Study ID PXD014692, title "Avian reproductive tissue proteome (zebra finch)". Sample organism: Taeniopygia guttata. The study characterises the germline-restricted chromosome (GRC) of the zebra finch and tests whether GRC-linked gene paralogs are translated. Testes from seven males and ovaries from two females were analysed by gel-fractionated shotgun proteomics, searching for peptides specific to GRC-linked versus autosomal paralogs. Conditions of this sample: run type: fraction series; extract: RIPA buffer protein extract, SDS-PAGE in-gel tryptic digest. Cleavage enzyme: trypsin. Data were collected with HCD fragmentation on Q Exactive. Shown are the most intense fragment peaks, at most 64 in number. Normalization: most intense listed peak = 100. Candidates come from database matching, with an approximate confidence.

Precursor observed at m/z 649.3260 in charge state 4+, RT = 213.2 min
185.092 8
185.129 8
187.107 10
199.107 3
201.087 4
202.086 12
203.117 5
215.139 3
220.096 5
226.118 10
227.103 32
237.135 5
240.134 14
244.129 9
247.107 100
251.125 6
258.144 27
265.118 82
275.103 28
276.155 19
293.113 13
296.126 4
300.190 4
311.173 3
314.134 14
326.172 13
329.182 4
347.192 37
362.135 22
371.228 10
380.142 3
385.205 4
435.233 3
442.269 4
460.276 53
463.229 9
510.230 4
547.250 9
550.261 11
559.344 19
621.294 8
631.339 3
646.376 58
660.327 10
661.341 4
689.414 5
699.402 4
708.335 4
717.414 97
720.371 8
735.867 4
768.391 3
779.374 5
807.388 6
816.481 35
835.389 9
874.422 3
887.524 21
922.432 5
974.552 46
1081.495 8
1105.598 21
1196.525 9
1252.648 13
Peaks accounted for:
mz,ion
276.16,y2+
347.19,y3+
460.28,y4+
559.34,y5+
646.38,y6+
717.41,y7+
816.48,y8+
887.52,y9+
974.55,y10+
1105.60,y11+
293.11,b2+
380.14,b3+
550.26,b10++
258.14,y2-H2O+
329.18,y3-H2O+
442.27,y4-H2O+
699.40,y7-H2O+
275.10,b2-H2O+
362.14,b3-H2O+
1081.50,b10-H2O+
1196.53,b11-H2O+
265.12,a2+
185.09,int(SP)
185.13,int(LA)
187.11,int(SV)
199.11,int(PE-CO)
201.09,int(AE)
227.10,int(PE)
237.14,int(VH)
244.13,int(DK)
296.13,int(SPE-H2O)
300.19,int(SVL)
314.13,int(SPE)
326.17,int(PEV)
371.23,int(ASVL)
463.23,int(PEVH)
Peptide matches:
#1 EYSPEVHSAVDKFMSAVASVLAEK: 0.99
Modified residues: none
Precursor mass error: +0.6 ppm
Matched intensity: 74%
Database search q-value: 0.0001
Source protein: Hemoglobin alpha, subunit D (HBAD, B5FXM1)
Location: 116-139
Taxon: Taeniopygia guttata
Order taken from the database: E1-Y2, P4-V10, D11-F13, E23-K24